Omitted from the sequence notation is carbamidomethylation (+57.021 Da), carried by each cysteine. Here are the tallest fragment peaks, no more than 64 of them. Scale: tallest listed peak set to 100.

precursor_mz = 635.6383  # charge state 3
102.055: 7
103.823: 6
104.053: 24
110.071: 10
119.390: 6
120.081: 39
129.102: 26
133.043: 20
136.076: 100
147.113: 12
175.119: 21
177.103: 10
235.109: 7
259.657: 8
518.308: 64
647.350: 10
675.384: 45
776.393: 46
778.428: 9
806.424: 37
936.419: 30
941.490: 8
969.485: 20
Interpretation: RYILEMYCEEPFVR
Est. probability: 99%
Other possibilities: none
Mods: only the fixed ones
Chemical formula: C86H129N21O24S2
Theoretical neutral mass: 1903.8961 Da
Matched intensity: 87%
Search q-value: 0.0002
Organism: Mus musculus
Observed mass: 1903.893 Da
Annotated peaks: 102.055 immonium E, 104.053 immonium M, 120.081 immonium F, 133.043 immonium C(cam), 136.076 immonium Y, 175.119 y1, 259.657 y4(2+), 518.308 y4, 647.350 y5, 675.384 b5, 776.393 y6, 778.428 a6, 806.424 b6, 936.419 y7, 941.490 a7, 969.485 b7

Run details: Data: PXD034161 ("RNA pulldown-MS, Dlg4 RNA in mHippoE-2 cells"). The sample was sourced from Mus musculus. The study seeks RNA-binding proteins that prefer m6A-modified RNA, using a biotinylated RNA bait from a known m6A site in the Dlg4 (PSD-95) mRNA 3'-UTR. Lysates of a mouse hippocampal cell line were pulled down with m6A-RNA, unmodified A-RNA or no RNA, and the eluates were compared by proteomics. Conditions of this sample: strain: mHippoE-2; material: hippocampal cell line lysate; extract: RNA pulldown, streptavidin-agarose, biotin elution. Digest: trypsin. Analysis was carried out on Q Exactive HF.